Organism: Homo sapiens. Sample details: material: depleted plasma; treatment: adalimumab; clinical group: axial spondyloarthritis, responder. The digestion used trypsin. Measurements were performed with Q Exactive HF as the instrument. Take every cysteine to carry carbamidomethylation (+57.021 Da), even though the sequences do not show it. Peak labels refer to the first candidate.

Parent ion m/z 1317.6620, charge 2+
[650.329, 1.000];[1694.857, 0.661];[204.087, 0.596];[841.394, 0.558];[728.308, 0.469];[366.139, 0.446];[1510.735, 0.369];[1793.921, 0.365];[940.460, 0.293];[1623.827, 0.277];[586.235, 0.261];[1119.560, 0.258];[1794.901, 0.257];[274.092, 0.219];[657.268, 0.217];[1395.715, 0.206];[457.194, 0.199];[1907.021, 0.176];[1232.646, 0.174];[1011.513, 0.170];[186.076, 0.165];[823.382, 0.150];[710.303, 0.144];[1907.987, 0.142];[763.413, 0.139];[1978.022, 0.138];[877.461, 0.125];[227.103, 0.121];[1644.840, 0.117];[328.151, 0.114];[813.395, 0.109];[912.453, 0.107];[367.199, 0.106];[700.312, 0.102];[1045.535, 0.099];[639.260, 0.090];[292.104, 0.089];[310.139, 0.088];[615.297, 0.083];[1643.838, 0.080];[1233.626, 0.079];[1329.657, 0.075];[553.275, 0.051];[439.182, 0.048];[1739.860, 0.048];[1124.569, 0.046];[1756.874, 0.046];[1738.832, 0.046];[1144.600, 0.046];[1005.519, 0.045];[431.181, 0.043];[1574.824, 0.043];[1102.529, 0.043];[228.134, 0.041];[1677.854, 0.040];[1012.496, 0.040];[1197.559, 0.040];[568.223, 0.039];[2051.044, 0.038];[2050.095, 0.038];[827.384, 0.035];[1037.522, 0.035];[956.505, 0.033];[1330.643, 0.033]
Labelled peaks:
y3 +GYK	367.199
y4 +W	553.275
y5 +P	650.329
y6 +L	763.413
y7 +N	877.461
y8 +Q	1005.519
y9 +N	1119.560
y10 +I	1232.646
y11 +Y	1395.715
y12 +D	1510.735
y13 +I	1623.827
y14 +A	1694.857
y15 +V	1793.921
y16 +L	1907.021
y17 +A	1978.022
b2 +PE	227.103
b3 +T	328.151
b4 +E	457.194
b5 +E	586.235
b6 +A	657.268
b7 +A	728.308
b8 +L	841.394
b9 +V	940.460
b10 +A	1011.513
b11 +I	1124.569
y9-NH3	1102.529
y14-NH3	1677.854
b3-H2O	310.139
b4-H2O	439.182
b5-H2O	568.223
b6-H2O	639.260
b7-H2O	710.303
b8-H2O	823.382
b16-H2O	1739.860
a7	700.312
a8	813.395
int. IN	228.134
int. TEEA	431.181
Likeliest peptide: PETEEAALVAIDYINQNLPWGYK (confidence 99%)
PTMs: none
Chemical formula: C121H180N28O38
Intensity explained: 71%
Backbone bonds with an ion: 19 of 22
Observed mass: 2633.309 Da
Specificity: one end was not made by the enzyme